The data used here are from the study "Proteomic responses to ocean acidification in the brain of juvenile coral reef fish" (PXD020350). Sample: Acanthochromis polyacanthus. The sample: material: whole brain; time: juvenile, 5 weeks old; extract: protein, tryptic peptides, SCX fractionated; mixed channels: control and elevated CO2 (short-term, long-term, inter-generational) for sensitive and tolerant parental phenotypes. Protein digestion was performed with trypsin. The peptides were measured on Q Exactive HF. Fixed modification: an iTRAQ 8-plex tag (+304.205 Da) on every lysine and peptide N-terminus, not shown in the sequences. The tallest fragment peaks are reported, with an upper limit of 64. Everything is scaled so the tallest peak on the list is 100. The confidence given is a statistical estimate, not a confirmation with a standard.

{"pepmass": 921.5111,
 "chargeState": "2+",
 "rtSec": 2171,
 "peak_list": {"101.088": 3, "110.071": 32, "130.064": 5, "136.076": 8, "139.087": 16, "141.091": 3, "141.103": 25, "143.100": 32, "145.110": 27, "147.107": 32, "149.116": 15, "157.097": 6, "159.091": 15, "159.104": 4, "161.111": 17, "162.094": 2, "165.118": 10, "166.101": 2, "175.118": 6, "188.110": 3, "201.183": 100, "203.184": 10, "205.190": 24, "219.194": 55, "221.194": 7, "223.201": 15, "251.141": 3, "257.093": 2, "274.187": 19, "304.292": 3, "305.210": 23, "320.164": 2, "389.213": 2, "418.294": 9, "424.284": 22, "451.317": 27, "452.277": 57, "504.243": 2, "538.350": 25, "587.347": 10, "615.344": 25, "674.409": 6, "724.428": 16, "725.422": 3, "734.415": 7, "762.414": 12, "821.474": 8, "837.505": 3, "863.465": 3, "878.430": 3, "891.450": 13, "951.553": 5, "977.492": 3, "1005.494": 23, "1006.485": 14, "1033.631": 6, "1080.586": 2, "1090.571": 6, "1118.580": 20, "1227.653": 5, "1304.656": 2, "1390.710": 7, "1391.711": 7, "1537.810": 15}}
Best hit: FYFENLWSK, probable
Elemental formula: C76[13C]14H128N18[15N]2O21
Precursor error: +5.6 ppm
Order not fixed by the main ion series: none
Interpreted peaks:
451.317 → y1
538.350 → y2
724.428 → y3
837.505 → y4
951.553 → y5
1080.586 → y6
1227.653 → y7
1390.710 → y8
452.277 → b1
615.344 → b2
762.414 → b3
891.450 → b4
1005.494 → b5
1118.580 → b6
1304.656 → b7
1391.711 → b8
424.284 → a1
587.347 → a2
734.415 → a3
977.492 → a5
504.243 → internal FENL
136.076 → Imm-Y
159.091 → Imm-W
305.210 → cleaved tag